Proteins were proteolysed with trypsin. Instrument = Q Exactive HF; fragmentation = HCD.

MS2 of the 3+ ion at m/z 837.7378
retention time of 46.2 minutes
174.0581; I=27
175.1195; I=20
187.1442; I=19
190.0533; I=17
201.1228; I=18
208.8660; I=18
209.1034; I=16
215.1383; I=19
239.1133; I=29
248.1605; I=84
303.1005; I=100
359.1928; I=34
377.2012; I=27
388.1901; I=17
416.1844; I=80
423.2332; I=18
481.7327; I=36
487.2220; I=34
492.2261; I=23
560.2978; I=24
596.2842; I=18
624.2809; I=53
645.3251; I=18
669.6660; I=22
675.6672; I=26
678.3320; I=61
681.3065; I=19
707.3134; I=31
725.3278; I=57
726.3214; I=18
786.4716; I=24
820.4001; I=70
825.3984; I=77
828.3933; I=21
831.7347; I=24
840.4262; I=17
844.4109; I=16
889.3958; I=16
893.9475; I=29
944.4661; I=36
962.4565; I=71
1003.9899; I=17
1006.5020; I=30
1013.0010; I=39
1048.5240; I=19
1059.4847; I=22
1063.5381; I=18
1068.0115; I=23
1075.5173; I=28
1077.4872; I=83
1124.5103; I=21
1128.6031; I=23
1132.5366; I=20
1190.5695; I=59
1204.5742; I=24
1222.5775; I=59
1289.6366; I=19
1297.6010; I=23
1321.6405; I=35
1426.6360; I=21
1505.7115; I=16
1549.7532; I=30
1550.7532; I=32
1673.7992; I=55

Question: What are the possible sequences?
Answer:
- [Acetyl]-MELAHTLPASEVLDHFSVDETK - almost certain, 99%

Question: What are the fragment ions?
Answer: 303.1005 is b2 | 248.1605 is y2 | 1077.4872 is y9 | 416.1844 is b3 | 825.3984 is y7 | 962.4565 is y8 | 820.4001 is b7-H2O | 678.3320 is y6 | 1190.5695 is y10 | 1222.5775 is b11 | 725.3278 is b6 | 1673.7992 is y15 | 624.2809 is b5 | 1013.0010 is y18²⁺ | 481.7327 is y8²⁺ | 944.4661 is y17²⁺ | 1321.6405 is b12 | 487.2220 is b4 | 359.1928 is y3-H2O | 1550.7532 is b14 iso1 | 707.3134 is b6-H2O | 1549.7532 is b14 | 1006.5020 is b9 | 893.9475 is y16²⁺ | 239.1133 is HT internal | 1075.5173 is b10-H2O | 377.2012 is y3 | 174.0581 is b1 | 1204.5742 is b11-H2O | 831.7347 is precursor-H2O³⁺ | 1068.0115 is b19²⁺ | 492.2261 is y4 | 828.3933 is y15-H2O²⁺ | 1132.5366 is b20²⁺ | 187.1442 is TL-CO internal | 1048.5240 is y19²⁺ | 1289.6366 is y11 | 215.1383 is TL internal | 596.2842 is a5 | 645.3251 is y11²⁺ | 423.2332 is LAHT internal | 1003.9899 is y18-H2O²⁺ | 388.1901 is a3 | 1505.7115 is y13 | 209.1034 is AH internal

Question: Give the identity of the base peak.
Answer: m/z 303.1005, ion b2, the first 2 residues (ME), charge 1+.